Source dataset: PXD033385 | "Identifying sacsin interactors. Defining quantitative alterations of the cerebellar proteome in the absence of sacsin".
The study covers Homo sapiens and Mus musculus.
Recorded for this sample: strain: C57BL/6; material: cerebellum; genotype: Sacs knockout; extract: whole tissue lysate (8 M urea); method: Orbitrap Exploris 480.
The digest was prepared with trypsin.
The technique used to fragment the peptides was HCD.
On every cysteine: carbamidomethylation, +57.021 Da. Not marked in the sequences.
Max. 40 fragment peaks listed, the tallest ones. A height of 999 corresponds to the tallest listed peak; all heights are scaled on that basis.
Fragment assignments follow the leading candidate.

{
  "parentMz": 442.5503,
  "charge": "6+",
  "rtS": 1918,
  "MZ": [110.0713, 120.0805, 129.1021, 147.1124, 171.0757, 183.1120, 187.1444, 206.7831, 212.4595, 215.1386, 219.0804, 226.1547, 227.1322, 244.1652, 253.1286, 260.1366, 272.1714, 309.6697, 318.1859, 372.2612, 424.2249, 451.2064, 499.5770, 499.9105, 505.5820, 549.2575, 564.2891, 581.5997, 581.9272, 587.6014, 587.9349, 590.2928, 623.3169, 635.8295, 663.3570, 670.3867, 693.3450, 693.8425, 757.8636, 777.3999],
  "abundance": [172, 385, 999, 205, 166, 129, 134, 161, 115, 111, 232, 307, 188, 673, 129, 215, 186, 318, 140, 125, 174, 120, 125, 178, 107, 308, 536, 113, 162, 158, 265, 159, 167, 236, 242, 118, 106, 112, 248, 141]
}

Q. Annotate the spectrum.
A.
imm. H 110.0713
imm. F 120.0805
y1-H2O 129.1021
y1 147.1124
y2-H2O 226.1547
y2 244.1652
y3 372.2612
y10 3+ 424.2249
y12 3+ 505.5820
y13 3+ 549.2575
b6 564.2891
y14 3+ 587.6014
y14 3+ iso1 587.9349
y10 2+ 635.8295
b7 663.3570
y11 2+ 693.3450
y11 2+ iso1 693.8425
y12 2+ 757.8636
b8 777.3999

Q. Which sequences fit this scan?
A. LAHGGQVNLDMEDHRDEDFVKPK - very strong

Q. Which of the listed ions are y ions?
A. y1, y2, y3, y10, y11, y12, y13 and y14.